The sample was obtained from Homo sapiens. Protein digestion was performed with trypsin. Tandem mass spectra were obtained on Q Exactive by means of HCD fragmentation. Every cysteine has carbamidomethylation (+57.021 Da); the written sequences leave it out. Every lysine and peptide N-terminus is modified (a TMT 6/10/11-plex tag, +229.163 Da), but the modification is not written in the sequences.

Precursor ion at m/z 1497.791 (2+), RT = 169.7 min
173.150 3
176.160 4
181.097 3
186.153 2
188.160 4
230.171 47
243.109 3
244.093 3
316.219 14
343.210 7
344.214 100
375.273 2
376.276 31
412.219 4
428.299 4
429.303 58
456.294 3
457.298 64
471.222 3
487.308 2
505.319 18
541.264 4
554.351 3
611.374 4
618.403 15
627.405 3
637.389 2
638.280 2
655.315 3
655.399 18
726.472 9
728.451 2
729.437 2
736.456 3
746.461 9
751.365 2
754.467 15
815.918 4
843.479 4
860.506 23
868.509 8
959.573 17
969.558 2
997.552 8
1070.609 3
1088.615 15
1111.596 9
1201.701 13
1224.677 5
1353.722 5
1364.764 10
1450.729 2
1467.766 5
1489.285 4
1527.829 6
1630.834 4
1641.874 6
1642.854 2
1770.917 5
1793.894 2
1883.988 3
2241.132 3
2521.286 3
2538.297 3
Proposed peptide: NIPTVNENLENYYLEVNQLEK
Reliability: 99%
Formula: C128[13C]8H214N30[15N]2O43 | Intensity explained: 92% | Bonds covered: 20 of 20 | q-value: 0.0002 | Precursor neutral mass: 2993.567 Da | Order not fixed by the main ion series: none
Interpreted peaks: 230.17 intact tag, 243.11 internal NQ, 244.09 internal NE, 316.22 a1+, 344.21 b1+, 376.28 y1+, 412.22 internal PTVN, 429.30 a2+, 457.30 b2+, 471.22 internal NENL, 487.31 y2-H2O+, 505.32 y2+, 541.26 internal PTVNE, 554.35 b3+, 618.40 y3+, 627.41 a4+, 637.39 b4-H2O+, 655.40 b4+, 726.47 a5+, 728.45 y4-H2O+, 729.44 y4-NH3+, 736.46 b5-H2O+, 746.46 y4+, 754.47 b5+, 843.48 y5-NH3+, 860.51 y5+, 868.51 b6+, 959.57 y6+, 969.56 a7+, 997.55 b7+, 1070.61 y7-H2O+, 1088.62 y7+, 1111.60 b8+, 1201.70 y8+, 1224.68 b9+, 1353.72 b10+, 1364.76 y9+, 1450.73 b11-NH3+, 1467.77 b11+, 1489.29 precursor-NH3++, 1527.83 y10+, 1630.83 b12+, 1641.87 y11+, 1770.92 y12+, 1793.89 b13+, 1883.99 y13+, 2241.13 y16+, 2521.29 y19-NH3+, 2538.30 y19+